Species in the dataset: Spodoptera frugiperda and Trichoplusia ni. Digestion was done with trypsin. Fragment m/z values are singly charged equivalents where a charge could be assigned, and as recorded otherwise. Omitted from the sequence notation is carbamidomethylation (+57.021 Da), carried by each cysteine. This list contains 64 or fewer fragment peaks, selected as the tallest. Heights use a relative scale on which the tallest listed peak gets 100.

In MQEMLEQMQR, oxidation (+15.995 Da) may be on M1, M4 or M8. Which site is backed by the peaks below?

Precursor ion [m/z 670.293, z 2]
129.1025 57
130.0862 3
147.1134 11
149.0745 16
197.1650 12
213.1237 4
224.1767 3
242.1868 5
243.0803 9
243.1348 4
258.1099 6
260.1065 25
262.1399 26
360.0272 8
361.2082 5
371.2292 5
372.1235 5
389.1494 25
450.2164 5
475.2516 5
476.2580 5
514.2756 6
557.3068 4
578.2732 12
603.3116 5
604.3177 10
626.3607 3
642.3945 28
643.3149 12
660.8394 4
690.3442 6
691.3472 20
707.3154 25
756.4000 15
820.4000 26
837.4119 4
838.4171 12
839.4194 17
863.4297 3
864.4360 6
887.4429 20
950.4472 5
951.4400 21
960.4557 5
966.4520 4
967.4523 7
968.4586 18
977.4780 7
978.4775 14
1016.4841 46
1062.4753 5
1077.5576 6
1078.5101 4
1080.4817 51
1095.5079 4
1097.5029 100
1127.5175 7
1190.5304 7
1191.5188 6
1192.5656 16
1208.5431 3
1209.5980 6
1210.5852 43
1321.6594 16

For y4 at 578.2732, y5 at 707.3154 and y6 at 820.4000, M8 gives a match and placement on M4 gives none. The assignment to M8 agrees with b2 at 260.1065, y6 at 820.4000 and y8 at 1080.4817, while the assignment to M1 does not. The modification lies on M8, hence MQEMLEQM(ox)QR.

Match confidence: near certain, 99%
Annotation: 243.08: b2-17; 260.11: b2; 372.12: b3-17; 389.15: b3; 450.22: y3; 514.28: y4-64; 578.27: y4; 643.31: y5-64; 707.32: y5; 756.40: y6-64; 820.40: y6; 887.44: y7-64; 951.44: y7; 1016.48: y8-64; 1062.48: y8-18; 1080.48: y8; 1190.53: y9-18; 1191.52: y9-17; 1208.54: y9